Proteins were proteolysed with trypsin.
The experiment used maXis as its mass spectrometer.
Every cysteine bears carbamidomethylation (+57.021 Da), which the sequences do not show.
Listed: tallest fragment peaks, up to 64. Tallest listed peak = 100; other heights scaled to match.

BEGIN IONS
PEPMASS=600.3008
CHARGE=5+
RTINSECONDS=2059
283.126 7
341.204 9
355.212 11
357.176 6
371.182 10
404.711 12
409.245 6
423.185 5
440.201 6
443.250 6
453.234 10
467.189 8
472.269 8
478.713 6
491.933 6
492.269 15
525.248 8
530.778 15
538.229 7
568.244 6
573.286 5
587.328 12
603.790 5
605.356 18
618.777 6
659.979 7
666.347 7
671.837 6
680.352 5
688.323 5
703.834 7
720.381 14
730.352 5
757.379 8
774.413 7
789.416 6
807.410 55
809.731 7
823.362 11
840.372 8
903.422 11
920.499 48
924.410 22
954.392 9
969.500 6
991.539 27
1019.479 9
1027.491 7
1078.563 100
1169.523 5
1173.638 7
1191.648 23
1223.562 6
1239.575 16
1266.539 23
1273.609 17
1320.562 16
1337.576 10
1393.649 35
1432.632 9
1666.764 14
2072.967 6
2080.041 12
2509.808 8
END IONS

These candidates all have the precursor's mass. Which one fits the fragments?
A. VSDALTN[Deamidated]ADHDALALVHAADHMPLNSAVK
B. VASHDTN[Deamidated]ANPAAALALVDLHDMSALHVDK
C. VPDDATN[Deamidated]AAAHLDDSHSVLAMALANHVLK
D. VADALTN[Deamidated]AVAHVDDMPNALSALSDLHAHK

VADALTN[Deamidated]AVAHVDDMPNALSALSDLHAHK, listed as D. Series b and y, matched ions: 0 for A, 0 for B, 1 for C and 14 for D.

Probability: 0.90
Annotation: 355.212 = y3; 357.176 = b4; 467.189 = internal HVDD; 491.933 = y14 3+; 492.269 = y4; 530.778 = y10-H2O 2+; 587.328 = y11-H2O 2+; 605.356 = y5; 680.352 = y13-NH3 2+; 688.323 = b14-H2O 2+; 720.381 = y6; 757.379 = b8; 807.410 = y7; 809.731 = y23 3+; 920.499 = y8; 991.539 = y9; 1027.491 = y19-NH3 2+; 1078.563 = y10; 1173.638 = y11-H2O; 1191.648 = y11; 1393.649 = b14